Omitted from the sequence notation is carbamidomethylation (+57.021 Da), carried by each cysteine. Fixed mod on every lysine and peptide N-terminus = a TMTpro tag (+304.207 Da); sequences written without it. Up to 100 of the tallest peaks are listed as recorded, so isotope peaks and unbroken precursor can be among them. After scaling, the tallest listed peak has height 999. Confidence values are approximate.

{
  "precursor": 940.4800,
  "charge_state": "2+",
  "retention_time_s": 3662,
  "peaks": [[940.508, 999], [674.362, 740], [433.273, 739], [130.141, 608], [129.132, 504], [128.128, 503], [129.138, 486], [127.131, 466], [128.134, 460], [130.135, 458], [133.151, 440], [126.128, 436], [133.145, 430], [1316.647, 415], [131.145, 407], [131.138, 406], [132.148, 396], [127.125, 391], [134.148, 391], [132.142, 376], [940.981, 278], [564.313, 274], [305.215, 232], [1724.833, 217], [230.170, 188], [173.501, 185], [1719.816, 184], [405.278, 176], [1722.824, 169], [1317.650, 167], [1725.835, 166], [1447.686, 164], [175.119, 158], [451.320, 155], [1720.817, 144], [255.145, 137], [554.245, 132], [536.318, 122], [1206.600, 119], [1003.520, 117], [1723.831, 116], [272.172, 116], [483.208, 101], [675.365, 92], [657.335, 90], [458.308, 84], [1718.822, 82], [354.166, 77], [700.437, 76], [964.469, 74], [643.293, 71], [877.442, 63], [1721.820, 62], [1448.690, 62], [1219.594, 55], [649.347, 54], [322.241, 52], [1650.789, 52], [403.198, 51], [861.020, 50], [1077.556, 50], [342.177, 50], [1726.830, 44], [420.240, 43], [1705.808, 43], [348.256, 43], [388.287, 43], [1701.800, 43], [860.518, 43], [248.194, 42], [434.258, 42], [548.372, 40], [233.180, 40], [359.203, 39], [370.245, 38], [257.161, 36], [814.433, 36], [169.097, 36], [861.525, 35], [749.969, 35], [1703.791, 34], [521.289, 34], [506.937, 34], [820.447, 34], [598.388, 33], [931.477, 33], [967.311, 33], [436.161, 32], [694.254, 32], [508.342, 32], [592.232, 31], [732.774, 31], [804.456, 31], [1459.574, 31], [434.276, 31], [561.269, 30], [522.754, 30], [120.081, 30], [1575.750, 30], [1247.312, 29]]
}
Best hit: QMPSESLEPAFSPR 99%
PTMs: only the fixed ones
Molecular formula: C76[13C]7H131N19[15N]2O26S
Calculated mass: 1878.9470 Da
Mass error: -0.8 ppm
Matched intensity: 71%
Cleavages seen: 10 of 13
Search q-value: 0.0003
Residues whose order the peaks leave open: S4-E5, P9-F11
Peak identities:
| m/z | ion |
|---|---|
| 175.12 | y1 |
| 272.17 | y2 |
| 359.20 | y3 |
| 674.36 | y6 |
| 1003.52 | y9 |
| 1219.59 | y11 |
| 1316.65 | y12 |
| 1447.69 | y13 |
| 433.27 | b1 |
| 564.31 | b2 |
| 877.44 | b5 |
| 964.47 | b6 |
| 1077.56 | b7 |
| 1206.60 | b8 |
| 255.15 | y2-17 |
| 342.18 | y3-17 |
| 657.34 | y6-17 |
| 405.28 | a1 |
| 536.32 | a2 |
| 931.48 | precursor-18^2+ |
| 169.10 | internal-PA |
| 403.20 | internal-PAFS |
| 643.29 | internal-PSESLE |
| 120.08 | immonium F |
| 305.22 | tag ion |
| 126.13 | reporter |
| 127.13 | reporter |
| 127.13 | reporter |
| 128.13 | reporter |
| 128.13 | reporter |
| 129.13 | reporter |
| 129.14 | reporter |
| 130.14 | reporter |
| 130.14 | reporter |
| 131.14 | reporter |
| 131.15 | reporter |
| 132.14 | reporter |
| 132.15 | reporter |
| 133.15 | reporter |
| 133.15 | reporter |
| 134.15 | reporter |
| 434.28 | b1 13C |
| 675.37 | y6 13C |
| 1317.65 | y12 13C |
| 1448.69 | y13 13C |

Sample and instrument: The sample analysed here came from Rattus norvegicus. The protein sample was treated with trypsin for digestion. Instrument used: Orbitrap Fusion. Fragmentation used: HCD.